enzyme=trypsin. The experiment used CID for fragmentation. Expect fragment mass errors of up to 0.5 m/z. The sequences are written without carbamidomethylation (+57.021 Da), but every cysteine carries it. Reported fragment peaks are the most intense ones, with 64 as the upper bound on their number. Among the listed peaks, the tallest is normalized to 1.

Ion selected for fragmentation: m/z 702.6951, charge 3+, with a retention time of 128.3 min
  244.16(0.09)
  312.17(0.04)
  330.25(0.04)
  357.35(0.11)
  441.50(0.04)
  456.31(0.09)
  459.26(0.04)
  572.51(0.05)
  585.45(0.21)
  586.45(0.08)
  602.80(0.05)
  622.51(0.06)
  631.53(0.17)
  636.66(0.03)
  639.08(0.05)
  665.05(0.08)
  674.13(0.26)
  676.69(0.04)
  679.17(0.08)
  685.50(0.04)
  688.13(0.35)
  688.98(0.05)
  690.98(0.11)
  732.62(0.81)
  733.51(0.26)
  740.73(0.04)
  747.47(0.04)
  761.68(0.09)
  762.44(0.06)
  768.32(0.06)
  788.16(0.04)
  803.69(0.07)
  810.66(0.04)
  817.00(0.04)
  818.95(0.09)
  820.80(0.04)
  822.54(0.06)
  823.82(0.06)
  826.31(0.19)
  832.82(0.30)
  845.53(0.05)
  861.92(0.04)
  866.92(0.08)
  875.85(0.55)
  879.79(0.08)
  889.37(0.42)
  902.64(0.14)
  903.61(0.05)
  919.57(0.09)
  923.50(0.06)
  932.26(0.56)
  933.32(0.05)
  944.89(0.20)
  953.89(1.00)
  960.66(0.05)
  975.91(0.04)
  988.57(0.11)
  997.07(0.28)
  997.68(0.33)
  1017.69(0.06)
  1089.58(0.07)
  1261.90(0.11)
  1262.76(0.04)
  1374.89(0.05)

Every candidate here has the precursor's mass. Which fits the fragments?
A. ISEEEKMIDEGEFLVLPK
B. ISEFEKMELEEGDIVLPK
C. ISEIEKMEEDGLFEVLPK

Chosen: C (ISEIEKMEEDGLFEVLPK).

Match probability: 99%
Ions assigned: 244.16: y2; 357.35: y3; 456.31: y4; 585.45: y5; 732.62: y6; 845.53: y7; 902.64: y8; 1017.69: y9; 768.32: y13++; 832.82: y14++; 889.37: y15++; 953.89: y16++; 997.07: y17++; 330.25: b3; 572.51: b5; 960.66: b8; 1089.58: b9; 602.80: b10++; 631.53: b11++; 1374.89: b12; 688.13: b12++; 761.68: b13++; 826.31: b14++; 875.85: b15++; 932.26: b16++; 312.17: b3-H2O; 817.00: b14-H2O++; 944.89: y16-H2O++ or y16-NH3++; 586.45: y5 iso1; 733.51: y6 iso1; 903.61: y8 iso1